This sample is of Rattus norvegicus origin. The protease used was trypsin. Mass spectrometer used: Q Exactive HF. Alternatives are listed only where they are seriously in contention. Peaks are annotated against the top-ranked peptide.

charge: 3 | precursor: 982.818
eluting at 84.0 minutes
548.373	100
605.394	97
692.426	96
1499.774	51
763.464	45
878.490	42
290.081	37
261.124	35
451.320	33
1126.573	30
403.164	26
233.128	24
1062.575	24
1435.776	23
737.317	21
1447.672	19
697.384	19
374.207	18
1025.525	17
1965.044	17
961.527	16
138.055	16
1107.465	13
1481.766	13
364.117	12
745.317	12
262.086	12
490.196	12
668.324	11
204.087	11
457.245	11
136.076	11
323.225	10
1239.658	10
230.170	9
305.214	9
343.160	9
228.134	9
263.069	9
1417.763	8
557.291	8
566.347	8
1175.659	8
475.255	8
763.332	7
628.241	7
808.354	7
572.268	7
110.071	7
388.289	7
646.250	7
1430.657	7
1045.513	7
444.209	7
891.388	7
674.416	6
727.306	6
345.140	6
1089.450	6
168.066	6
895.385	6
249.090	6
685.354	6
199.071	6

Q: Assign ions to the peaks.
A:
m/z 136.076: imm Y
m/z 228.134: internal VQ
m/z 233.128: internal PY-CO
m/z 249.090: internal TM[Oxidation]
m/z 261.124: internal PY
m/z 262.086: a2
m/z 263.069: internal M[Oxidation]D
m/z 290.081: b2
m/z 305.214: intact tag
m/z 343.160: internal DIN
m/z 345.140: internal QTD
m/z 364.117: internal TM[Oxidation]D
m/z 374.207: internal LPY
m/z 403.164: b3
m/z 444.209: internal VQTD
m/z 451.320: y1
m/z 475.255: internal PYLT
m/z 490.196: b4
m/z 548.373: y2
m/z 605.394: y3
m/z 646.250: b6-H2O
m/z 674.416: y4-H2O
m/z 692.426: y4
m/z 737.317: internal PYLTM[Oxidation]D
m/z 745.317: b7-H2O
m/z 763.332: b7
m/z 763.464: y5
m/z 878.490: y6
m/z 891.388: b8
m/z 961.527: y7-CH4SO
m/z 1025.525: y7
m/z 1062.575: y8-CH4SO
m/z 1089.450: b10-H2O
m/z 1107.465: b10
m/z 1126.573: y8
m/z 1175.659: y9-CH4SO
m/z 1239.658: y9
m/z 1430.657: b13-NH3
m/z 1435.776: y11-CH4SO
m/z 1447.672: b13
m/z 1481.766: y11-H2O
m/z 1499.774: y11

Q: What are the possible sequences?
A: C[Carbamidomethyl]ELSSSVQTDINLPYLTM[Oxidation]DASGPK[TMTpro] (very high, 99%)